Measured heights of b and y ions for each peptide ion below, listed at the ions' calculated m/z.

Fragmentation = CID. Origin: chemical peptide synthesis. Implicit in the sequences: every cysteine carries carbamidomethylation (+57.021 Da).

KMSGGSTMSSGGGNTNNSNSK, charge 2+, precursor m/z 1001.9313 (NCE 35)
347.17 5 b3
435.22 5 y4
649.30 28 b7
663.31 40 y6
677.79 9 y14 2+
727.80 10 b16 2+
771.83 21 y16 2+
780.34 64 b8
828.34 26 b18 2+
867.37 29 b9
872.36 16 y19 2+
928.88 55 b20 2+
935.42 41 y9
937.88 31 y20 2+
954.40 65 b10
992.44 81 y10
1011.42 11 b11
1049.46 74 y11
1068.44 14 b12
1125.47 12 b13
1136.49 42 y12
1223.52 100 y13
1239.51 12 b14
1354.57 11 y14
1454.60 35 b16
1455.61 37 y15
1542.64 5 y16
1568.64 8 b17
1599.67 9 y17
1655.67 10 b18
1743.72 20 y19
1769.72 6 b19

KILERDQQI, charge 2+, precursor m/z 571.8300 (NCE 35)
242.66 3 b4 2+
330.18 3 y5 2+
355.27 1 b3
442.25 4 b7 2+
451.24 7 y7 2+
484.31 2 b4
506.28 5 b8 2+
640.41 1 b5
659.35 2 y5
755.44 100 b6
788.39 1 y6
883.50 8 b7
901.47 8 y7
1014.56 3 y8

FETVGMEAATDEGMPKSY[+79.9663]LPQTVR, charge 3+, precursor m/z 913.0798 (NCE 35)
277.12 4 b2
375.24 1 y3
378.17 6 b3
477.23 2 b4
478.73 1 y7 2+
534.26 1 b5
586.30 1 y9 2+
600.35 7 y5
634.82 16 y10 2+
665.30 2 b6
700.34 11 y11 2+
713.43 3 y6
728.85 5 y12 2+
793.38 7 y13 2+
794.34 5 b7
847.87 5 b16 2+
850.89 82 y14 2+
865.38 10 b8
891.39 6 b17 2+
901.41 16 y15 2+
936.41 1 b9
936.93 30 y16 2+
956.46 3 y7
972.45 34 y17 2+
1036.97 7 y18 2+
1037.46 25 b10
1043.49 3 y8
1102.49 22 y19 2+
1131.00 100 y20 2+
1152.49 3 b11
1171.59 1 y9
1180.54 28 y21 2+
1182.00 13 b21 2+
1231.06 32 y22 2+
1232.53 26 b22 2+
1268.64 3 y10
1282.06 1 b23 2+
1295.58 1 y23 2+
1456.70 1 y12
1469.59 2 b14

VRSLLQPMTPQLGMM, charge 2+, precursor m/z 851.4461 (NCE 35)
451.20 3 y4
456.29 2 b4
569.38 13 b5
626.35 1 b11 2+
676.32 47 y6
682.89 11 b12 2+
697.44 100 b6
711.40 15 b13 2+
777.36 59 y7
794.49 1 b7
925.53 15 b8
1005.46 90 y9
1026.58 52 b9
1133.52 10 y10
1246.60 2 y11
1251.69 7 b11
1364.77 4 b12
1421.79 2 b13
1446.72 2 y13

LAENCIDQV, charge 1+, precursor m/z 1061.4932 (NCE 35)
361.17 1 y3
428.21 9 b4
474.26 3 y4
588.24 18 b5
634.29 15 y5
701.33 37 b6
748.33 21 y6
816.36 80 b7
877.37 17 y7
944.41 100 b8
948.41 3 y8